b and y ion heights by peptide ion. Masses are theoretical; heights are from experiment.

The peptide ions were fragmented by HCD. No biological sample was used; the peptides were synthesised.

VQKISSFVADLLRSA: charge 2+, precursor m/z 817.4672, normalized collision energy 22
[
703.904 100 [y13(2+)]
1165.621 82 [y11]
228.134 53 [b2]
469.313 50 [b4]
729.427 48 [b13(2+)]
1278.705 43 [y12]
356.229 34 [b3]
745.420 31 [y7]
772.943 26 [b14(2+)]
1406.800 24 [y13]
889.514 21 [b8]
559.356 20 [y5]
1078.589 20 [y10]
556.345 19 [b5]
767.933 18 [y14(2+)]
991.557 18 [y9]
333.188 18 [y3]
844.489 16 [y8]
1075.578 15 [b10]
960.551 14 [b9]
643.377 13 [b6]
790.446 10 [b7]
]

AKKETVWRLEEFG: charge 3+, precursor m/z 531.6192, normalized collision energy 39
[
223.108 100 [y2]
200.139 71 [b2]
621.354 50 [b10(2+)]
685.875 37 [b11(2+)]
457.277 37 [b4]
500.290 34 [b8(2+)]
936.457 22 [y7]
558.325 16 [b5]
657.393 13 [b6]
556.832 13 [b9(2+)]
328.234 11 [b3]
750.378 9 [y6]
999.573 5 [b8]
]

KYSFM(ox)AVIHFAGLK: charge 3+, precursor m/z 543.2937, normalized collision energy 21
[
744.339 100 [b6]
750.389 74 [y13(2+)]
668.858 36 [y12(2+)]
672.383 23 [y6]
741.384 23 [b13(2+)]
785.467 13 [y7]
843.407 11 [b7]
336.695 11 [y6(2+)]
372.673 10 [b6(2+)]
535.324 9 [y5]
393.237 9 [y7(2+)]
147.113 8 [y1]
547.279 5 [b9(2+)]
956.491 4 [b8]
422.207 3 [b7(2+)]
292.166 3 [b2]
684.842 3 [b12(2+)]
625.342 3 [y11(2+)]
]

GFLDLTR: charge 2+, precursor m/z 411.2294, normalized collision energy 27
[
617.362 100 [y5]
504.278 83 [y4]
389.251 36 [y3]
205.097 27 [b2]
276.167 7 [y2]
175.119 6 [y1]
309.184 5 [y5(2+)]
318.181 3 [b3]
433.208 1 [b4]
382.719 1 [y6(2+)]
]

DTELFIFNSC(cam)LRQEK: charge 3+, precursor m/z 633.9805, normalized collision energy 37
[
1181.573 100 [y9]
1034.505 91 [y8]
591.290 66 [y9(2+)]
920.462 56 [y7]
647.832 43 [y10(2+)]
346.124 40 [b3]
147.113 39 [y1]
721.366 35 [y11(2+)]
833.430 34 [y6]
217.082 33 [b2]
517.756 30 [y8(2+)]
560.315 25 [y4]
1294.657 17 [y10]
460.735 9 [y7(2+)]
673.399 9 [y5]
459.209 8 [b4]
777.909 6 [y12(2+)]
]

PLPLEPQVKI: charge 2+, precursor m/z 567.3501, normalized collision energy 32
[
923.556 100 [y8]
462.282 94 [y8(2+)]
584.377 67 [y5]
211.144 62 [b2]
713.419 20 [y6]
826.503 15 [y7]
260.197 15 [y2]
359.265 6 [y3]
518.824 5 [y9(2+)]
550.324 5 [b5]
1036.640 3 [y9]
308.197 2 [b3]
775.435 2 [b7]
132.102 2 [y1]
487.324 2 [y4]
421.281 1 [b4]
874.503 1 [b8]
292.692 1 [y5(2+)]
357.213 1 [y6(2+)]
]

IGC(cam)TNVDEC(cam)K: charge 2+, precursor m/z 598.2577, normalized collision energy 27
[
1082.424 100 [y9]
865.372 64 [y7]
513.205 52 [y8(2+)]
551.213 47 [y4]
764.324 41 [y6]
1025.403 27 [y8]
331.143 26 [b3]
307.143 23 [y2]
650.281 22 [y5]
171.113 16 [b2]
436.186 14 [y3]
541.716 8 [y9(2+)]
147.113 7 [y1]
645.302 5 [b6]
760.329 3 [b7]
546.234 3 [b5]
432.191 2 [b4]
889.372 2 [b8]
1049.403 1 [b9]
433.190 1 [y7(2+)]
]

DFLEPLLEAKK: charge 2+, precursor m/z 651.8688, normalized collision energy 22
[
798.508 100 [y7]
263.103 46 [b2]
376.187 40 [b3]
520.821 32 [y9(2+)]
505.229 31 [b4]
927.551 30 [y8]
594.355 16 [y10(2+)]
1040.635 16 [y9]
399.758 6 [y7(2+)]
475.287 4 [y4]
464.279 4 [y8(2+)]
147.113 4 [y1]
346.245 4 [y3]
588.372 3 [y5]
957.493 3 [b8]
828.450 2 [b7]
275.208 2 [y2]
701.456 2 [y6]
1028.530 2 [b9]
715.366 1 [b6]
1156.625 1 [b10]
602.282 1 [b5]
]

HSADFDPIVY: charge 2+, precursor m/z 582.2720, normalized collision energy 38
[
673.258 100 [b6]
182.081 18 [y1]
558.231 17 [b5]
225.098 15 [b2]
883.394 14 [b8]
281.150 14 [y2]
385.659 12 [b7(2+)]
770.310 12 [b7]
411.162 11 [b4]
296.135 3 [b3]
337.132 2 [b6(2+)]
982.463 2 [b9]
]

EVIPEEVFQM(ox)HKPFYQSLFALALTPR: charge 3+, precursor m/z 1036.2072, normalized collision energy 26
[
229.118 100 [b2]
1383.210 47 [y23(2+)]
888.530 28 [y8]
1623.889 22 [y14]
741.462 18 [y7]
557.341 17 [y5]
1088.646 17 [y10]
342.202 16 [b3]
1156.106 14 [y19(2+)]
670.425 13 [y6]
373.219 11 [y3]
876.496 10 [y15(2+)]
812.448 10 [y14(2+)]
1001.614 9 [y9]
272.172 8 [y2]
486.303 8 [y4]
1334.683 7 [y22(2+)]
1270.162 7 [y21(2+)]
1216.705 6 [y11]
1379.768 6 [y12]
1018.543 5 [y17(2+)]
1205.641 4 [y20(2+)]
945.025 4 [y16(2+)]
796.409 3 [b7]
1082.572 3 [y18(2+)]
1275.641 2 [b21(2+)]
1110.046 2 [b18(2+)]
439.255 2 [b4]
]